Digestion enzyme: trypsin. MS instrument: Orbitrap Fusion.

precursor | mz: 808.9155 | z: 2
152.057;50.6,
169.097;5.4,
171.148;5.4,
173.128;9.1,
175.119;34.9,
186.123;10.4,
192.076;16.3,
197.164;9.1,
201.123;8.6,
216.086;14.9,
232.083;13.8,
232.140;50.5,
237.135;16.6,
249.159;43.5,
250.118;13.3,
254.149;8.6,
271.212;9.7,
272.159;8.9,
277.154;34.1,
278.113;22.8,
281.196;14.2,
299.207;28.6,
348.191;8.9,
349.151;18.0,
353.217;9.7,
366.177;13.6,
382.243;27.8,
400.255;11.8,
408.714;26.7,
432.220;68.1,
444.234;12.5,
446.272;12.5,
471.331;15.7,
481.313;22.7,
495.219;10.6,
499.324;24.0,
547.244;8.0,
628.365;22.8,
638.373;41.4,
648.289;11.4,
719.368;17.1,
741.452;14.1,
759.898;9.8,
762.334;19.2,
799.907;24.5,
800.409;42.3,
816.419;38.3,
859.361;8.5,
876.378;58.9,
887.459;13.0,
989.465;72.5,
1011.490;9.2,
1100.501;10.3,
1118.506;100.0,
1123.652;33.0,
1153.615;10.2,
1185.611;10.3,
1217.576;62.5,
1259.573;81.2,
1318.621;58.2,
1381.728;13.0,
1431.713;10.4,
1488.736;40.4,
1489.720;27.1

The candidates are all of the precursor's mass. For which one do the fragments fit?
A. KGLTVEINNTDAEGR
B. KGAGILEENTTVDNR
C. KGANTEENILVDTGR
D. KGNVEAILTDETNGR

Choice A, KGLTVEINNTDAEGR.

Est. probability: 99%
What each peak is: 1118.506 [y10] | 989.465 [y9] | 432.220 [y4] | 1217.576 [y11] | 876.378 [y8] | 1318.621 [y12] | 232.140 [y2] | 800.409 [p-NH3^2] | 1488.736 [y14] | 175.119 [y1] | 299.207 [b3] | 382.243 [b4-H2O] | 799.907 [p-H2O^2] | 499.324 [b5] | 628.365 [b6] | 481.313 [b5-H2O] | 762.334 [y7] | 471.331 [a5] | 281.196 [b3-H2O] | 741.452 [b7] | 400.255 [b4] | 648.289 [y6] | 1431.713 [y13] | 186.123 [b2] | 1185.611 [b11] | 1100.501 [y10-H2O] | 271.212 [a3] | 173.128 [TV-CO internal] | 272.159 [GLT internal] | 201.123 [TV internal] | 254.149 [GLT-H2O internal] | 859.361 [y8-NH3] | 547.244 [y5] | 169.097 [b2-NH3]